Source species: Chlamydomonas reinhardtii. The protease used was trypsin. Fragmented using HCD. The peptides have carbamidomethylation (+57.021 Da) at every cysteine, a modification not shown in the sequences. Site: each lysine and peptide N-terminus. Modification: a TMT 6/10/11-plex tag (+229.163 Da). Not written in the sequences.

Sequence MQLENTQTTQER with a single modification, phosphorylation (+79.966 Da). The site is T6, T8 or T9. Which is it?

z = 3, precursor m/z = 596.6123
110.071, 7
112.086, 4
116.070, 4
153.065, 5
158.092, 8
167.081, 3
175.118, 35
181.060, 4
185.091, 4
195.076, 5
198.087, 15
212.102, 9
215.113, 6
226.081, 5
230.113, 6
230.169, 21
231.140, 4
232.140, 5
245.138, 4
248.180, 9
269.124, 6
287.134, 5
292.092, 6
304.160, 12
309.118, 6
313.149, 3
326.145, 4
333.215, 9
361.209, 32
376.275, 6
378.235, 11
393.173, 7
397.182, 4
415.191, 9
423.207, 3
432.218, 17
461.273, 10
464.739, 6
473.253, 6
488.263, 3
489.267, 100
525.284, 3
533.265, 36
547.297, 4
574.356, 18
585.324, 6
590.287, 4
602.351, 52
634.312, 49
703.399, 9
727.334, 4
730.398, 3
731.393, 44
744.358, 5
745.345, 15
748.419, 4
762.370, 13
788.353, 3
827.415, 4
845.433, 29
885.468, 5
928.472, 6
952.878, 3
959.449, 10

When tested against y5 at 634.312 and y6 at 762.370, the placement at T6 holds and the placement at T8 does not. The modification must be on T6, not on T9, to fit y4 at 533.265, y5 at 634.312 and y6 at 762.370. The site is T6: MQLENT[+79.9663]QTTQER.

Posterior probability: 0.99
Fragment ions: y1 = 175.118, y2 = 304.160, y3 = 432.218, y4 = 533.265, y5 = 634.312, y6 = 762.370, b1 = 361.209, b2 = 489.267, b3 = 602.351, b4 = 731.393, b5 = 845.433, y1-NH3 = 158.092, y2-NH3 = 287.134, y3-NH3 = 415.191, y6-H2O = 744.358, y6-NH3 = 745.345, y7-H3PO4++ = 423.207, y8-H3PO4 = 959.449, b3-NH3 = 585.324, b6-H3PO4 = 928.472, a1 = 333.215, a2 = 461.273, a3 = 574.356, a4 = 703.399, int(QT-H2O) = 212.102, int(QT) = 230.113, immonium R-NH3 = 112.086, whole tag = 230.169